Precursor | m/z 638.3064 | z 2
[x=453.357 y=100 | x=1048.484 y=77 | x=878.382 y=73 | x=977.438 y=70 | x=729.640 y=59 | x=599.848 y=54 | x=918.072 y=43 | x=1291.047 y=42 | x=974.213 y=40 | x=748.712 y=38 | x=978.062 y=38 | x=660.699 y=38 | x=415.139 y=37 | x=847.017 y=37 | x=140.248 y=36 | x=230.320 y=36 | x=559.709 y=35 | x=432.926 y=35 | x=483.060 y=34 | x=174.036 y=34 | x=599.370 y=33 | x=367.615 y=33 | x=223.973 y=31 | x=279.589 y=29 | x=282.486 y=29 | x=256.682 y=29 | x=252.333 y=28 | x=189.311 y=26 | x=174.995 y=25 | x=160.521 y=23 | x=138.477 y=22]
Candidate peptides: {"VQAVEEESEQK": 0.90}
Mods: none; Precursor error: -0.6 ppm; Cleavages seen: 3 of 10; Residues whose order the peaks leave open: V1-Q2, E5-K11
Fragment annotation: y9 at 1048.484, y7 at 878.382, y8 at 977.438

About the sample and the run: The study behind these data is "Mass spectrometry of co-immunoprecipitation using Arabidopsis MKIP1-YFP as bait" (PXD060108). Organism of origin: Arabidopsis thaliana. Sample details: strain: Col-0; extract: anti-YFP co-immunoprecipitate. enzyme=trypsin. Tandem mass spectra were obtained on Q Exactive. Multiply charged fragments may be listed at their singly charged m/z, since the data were charge-deconvoluted.